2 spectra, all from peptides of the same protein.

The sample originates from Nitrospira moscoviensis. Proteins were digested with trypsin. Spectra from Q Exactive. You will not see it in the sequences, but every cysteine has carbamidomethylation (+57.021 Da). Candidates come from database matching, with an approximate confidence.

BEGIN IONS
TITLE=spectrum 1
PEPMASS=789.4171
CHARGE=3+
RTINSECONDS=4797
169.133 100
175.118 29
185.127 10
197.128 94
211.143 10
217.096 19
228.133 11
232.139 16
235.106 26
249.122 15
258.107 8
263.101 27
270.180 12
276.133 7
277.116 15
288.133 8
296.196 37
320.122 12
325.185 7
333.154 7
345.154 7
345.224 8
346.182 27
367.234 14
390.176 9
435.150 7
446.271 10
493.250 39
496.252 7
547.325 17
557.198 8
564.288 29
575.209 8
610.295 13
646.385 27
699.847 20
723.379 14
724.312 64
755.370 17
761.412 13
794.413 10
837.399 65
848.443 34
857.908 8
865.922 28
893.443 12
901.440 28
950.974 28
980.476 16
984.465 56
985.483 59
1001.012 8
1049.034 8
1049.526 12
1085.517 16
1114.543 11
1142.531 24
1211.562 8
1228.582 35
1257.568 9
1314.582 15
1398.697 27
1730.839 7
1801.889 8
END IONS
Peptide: GVIPVVAGFQGINEHSDVTTLGR (99%)
Peaks accounted for: 175.118 = y1 | 228.133 = int(VAG) | 232.139 = y2 | 270.180 = b3 | 276.133 = int(AGF) | 296.196 = int(PVV) | 333.154 = int(GFQ) | 345.224 = y3 | 367.234 = b4 | 390.176 = int(GFQG) | 446.271 = y4 | 493.250 = y9^2+ | 646.385 = y6 | 699.847 = y13^2+ | 755.370 = y14-NH3^2+ | 761.412 = y7 | 794.413 = b16-H2O^2+ | 848.443 = y8 | 865.922 = y16^2+ | 901.440 = y17^2+ | 950.974 = y18^2+ | 1049.034 = y20^2+ | 1049.526 = y20^2+ 13C | 1114.543 = y10 | 1211.562 = y11-NH3 | 1228.582 = y11 | 1398.697 = y13 | 1730.839 = y16 | 1801.889 = y17

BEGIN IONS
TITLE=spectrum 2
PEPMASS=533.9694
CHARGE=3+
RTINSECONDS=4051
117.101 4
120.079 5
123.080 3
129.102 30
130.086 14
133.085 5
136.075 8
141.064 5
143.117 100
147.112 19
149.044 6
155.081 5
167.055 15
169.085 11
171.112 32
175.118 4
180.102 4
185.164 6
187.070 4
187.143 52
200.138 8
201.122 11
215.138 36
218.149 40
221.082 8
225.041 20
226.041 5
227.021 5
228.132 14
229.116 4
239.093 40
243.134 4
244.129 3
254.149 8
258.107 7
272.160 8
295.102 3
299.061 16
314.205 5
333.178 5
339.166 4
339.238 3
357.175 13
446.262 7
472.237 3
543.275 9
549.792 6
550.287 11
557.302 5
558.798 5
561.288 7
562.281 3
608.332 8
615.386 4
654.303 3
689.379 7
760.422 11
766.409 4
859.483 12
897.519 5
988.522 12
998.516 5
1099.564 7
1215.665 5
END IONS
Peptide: AVTLVQEVAKDIDAK (99%)
Peaks accounted for: 129.102 = y1-H2O | 130.086 = y1-NH3 | 143.117 = a2 | 147.112 = y1 | 171.112 = b2 | 187.070 = int(DA) | 187.143 = int(TL-CO) | 200.138 = y2-H2O | 201.122 = y2-NH3 | 215.138 = int(TL) | 218.149 = y2 | 228.132 = int(VQ) | 229.116 = int(EV) | 244.129 = int(KD) | 254.149 = b3-H2O | 258.107 = int(QE) | 272.160 = b3 | 314.205 = int(VTL) | 333.178 = y3 | 339.166 = int(VQE-H2O) | 357.175 = int(VQE) | 446.262 = y4 | 472.237 = int(KDID) | 543.275 = y5-H2O | 549.792 = y10-H2O^2+ | 550.287 = y10-NH3^2+ | 558.798 = y10^2+ | 561.288 = y5 | 608.332 = y11^2+ | 689.379 = y6 | 760.422 = y7 | 859.483 = y8 | 988.522 = y9 | 1099.564 = y10-NH3 | 1215.665 = y11

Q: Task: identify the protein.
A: Aspartokinase (lysC, A0A0K2GIY5).

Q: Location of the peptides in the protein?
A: GVIPVVAGFQGINEHSDVTTLGR (128-150), AVTLVQEVAKDIDAK (317-331).

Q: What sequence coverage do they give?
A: covered=38; length=406 residues; coverage=9%